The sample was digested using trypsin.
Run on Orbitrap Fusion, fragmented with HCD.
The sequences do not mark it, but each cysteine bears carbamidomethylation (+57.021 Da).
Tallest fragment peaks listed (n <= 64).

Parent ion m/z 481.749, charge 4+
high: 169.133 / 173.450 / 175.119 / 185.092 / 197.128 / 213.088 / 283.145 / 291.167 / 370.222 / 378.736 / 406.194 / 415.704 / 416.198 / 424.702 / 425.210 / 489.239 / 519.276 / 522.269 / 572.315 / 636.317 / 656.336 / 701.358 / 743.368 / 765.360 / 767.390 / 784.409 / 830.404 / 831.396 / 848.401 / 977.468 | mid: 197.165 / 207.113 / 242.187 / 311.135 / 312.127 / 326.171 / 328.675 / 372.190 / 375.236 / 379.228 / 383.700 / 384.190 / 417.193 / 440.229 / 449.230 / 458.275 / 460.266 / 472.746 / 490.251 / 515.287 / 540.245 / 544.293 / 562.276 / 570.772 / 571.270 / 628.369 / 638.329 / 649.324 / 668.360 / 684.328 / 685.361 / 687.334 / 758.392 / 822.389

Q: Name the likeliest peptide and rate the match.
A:
#1 KIKEEGVYFSSHIDGSK [high, 99%]

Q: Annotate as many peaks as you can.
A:
242.187 b2
291.167 y3
328.675 y6²⁺
372.190 y7²⁺
406.194 y4
415.704 y8²⁺
489.239 y9²⁺
519.276 y5
570.772 y10²⁺
571.270 y10²⁺ iso1
628.369 b5
638.329 y6-H2O
656.336 y6
668.360 b6-NH3
743.368 y7
830.404 y8
977.468 y9

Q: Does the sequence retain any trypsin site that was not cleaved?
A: Uncut after K1 and K3; total 2.

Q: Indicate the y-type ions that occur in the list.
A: y3, y4, y5, y6, y7, y8, y9 and y10.